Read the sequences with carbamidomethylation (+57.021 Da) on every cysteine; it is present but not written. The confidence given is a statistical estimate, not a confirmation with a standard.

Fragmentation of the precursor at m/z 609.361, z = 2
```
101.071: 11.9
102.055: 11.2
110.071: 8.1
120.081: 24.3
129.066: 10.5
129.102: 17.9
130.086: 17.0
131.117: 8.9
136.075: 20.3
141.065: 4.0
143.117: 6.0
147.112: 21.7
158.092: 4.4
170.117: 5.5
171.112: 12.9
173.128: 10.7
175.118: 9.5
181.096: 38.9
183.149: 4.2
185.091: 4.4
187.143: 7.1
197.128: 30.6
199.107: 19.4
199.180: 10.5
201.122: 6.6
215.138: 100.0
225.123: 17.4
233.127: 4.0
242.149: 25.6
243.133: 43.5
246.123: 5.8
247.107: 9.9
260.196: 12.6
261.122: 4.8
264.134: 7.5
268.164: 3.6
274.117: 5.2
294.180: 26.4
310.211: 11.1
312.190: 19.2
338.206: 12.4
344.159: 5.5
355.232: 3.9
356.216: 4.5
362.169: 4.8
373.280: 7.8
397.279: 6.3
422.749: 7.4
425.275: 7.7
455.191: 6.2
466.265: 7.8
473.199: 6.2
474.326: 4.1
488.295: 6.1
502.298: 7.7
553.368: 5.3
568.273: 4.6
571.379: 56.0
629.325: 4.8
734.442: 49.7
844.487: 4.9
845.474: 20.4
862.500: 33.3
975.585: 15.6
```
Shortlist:
1. ELIQYPTLLK, probability 99%
Modifications: none; Calculated monoisotopic mass: 1216.7067 Da; Intensity explained: 75%; Cleavages seen: 8 of 9; Protein: Beta-lactamase family protein (Bma-lact-5, A0A4E9FBD5); Protein positions: 227-236; Observed mass: 1216.707 Da; Order not shown by the fragments: E1-L2
Peak labels: 215.138 (a2); 571.379 (y5); 734.442 (y6); 243.133 (b2); 181.096 (int PT-H2O); 862.500 (y7); 294.180 (int PTL-H2O); 242.149 (int IQ); 147.112 (y1); 845.474 (y7-NH3); 136.075 (imm(Y)); 199.107 (int PT); 312.190 (int PTL); 129.102 (y1-H2O); 225.123 (b2-H2O); 130.086 (y1-NH3); 975.585 (y8); 171.112 (int PT-CO); 260.196 (y2); 338.206 (b3-H2O); 101.071 (imm(Q)); 102.055 (a1); 373.280 (y3); 466.265 (b4-H2O); 425.275 (int PTLL); 422.749 (y7-H2O 2+); 488.295 (y8 2+); 344.159 (int YPT-H2O); 553.368 (y5-H2O); 844.487 (y7-H2O); 629.325 (b5-H2O); 261.122 (int YP); 362.169 (int YPT); 356.216 (b3); 474.326 (y4); 233.127 (int YP-CO); 355.232 (int LIQ)

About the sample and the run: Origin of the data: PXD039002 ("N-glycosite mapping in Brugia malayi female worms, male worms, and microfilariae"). Species of origin: Brugia malayi. Conditions of this sample: material: microfilariae; time: microfilariae; treatment: PNGase F deglycosylation in 18O water; extract: total tryptic peptides (no enrichment). The enzyme used for digestion was trypsin. How were the spectra acquired? On Q Exactive, using HCD.